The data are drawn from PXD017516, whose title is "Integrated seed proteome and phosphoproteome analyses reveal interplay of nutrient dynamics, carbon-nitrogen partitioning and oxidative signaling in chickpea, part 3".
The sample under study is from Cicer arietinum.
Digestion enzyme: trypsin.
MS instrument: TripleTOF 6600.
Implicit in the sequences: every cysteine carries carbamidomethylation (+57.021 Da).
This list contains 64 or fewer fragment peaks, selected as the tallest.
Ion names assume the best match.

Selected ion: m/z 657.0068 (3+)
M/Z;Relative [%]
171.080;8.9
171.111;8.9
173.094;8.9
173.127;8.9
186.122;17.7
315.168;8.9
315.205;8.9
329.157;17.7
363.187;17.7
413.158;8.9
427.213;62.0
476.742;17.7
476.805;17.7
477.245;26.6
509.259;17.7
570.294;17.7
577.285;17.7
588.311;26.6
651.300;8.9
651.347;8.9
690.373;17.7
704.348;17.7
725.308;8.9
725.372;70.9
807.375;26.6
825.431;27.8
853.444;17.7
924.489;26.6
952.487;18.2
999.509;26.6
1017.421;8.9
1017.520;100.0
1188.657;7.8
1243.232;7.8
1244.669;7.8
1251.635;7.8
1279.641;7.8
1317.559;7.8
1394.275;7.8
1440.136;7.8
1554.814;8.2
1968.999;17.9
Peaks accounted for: 171.111 int IG, 186.122 y2-H2O, 315.168 y3-NH3, 363.187 b7(2+), 427.213 b8(2+), 509.259 y10(2+), 570.294 b6-H2O, 577.285 y6, 588.311 b6, 690.373 y7, 725.372 b7, 825.431 a8, 853.444 b8, 952.487 b9, 999.509 y10-H2O, 1017.520 y10, 1244.669 y12, 1251.635 a12, 1279.641 b12, 1968.999 precursor
Proposed peptide: RVSGSTHQVPTEIGSTQGK
P(correct): 90%
Formula: C81H137N27O30
Precursor error: -2.0 ppm
Intensity explained: 65%
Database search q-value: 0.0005
Observed mass: 1967.999 Da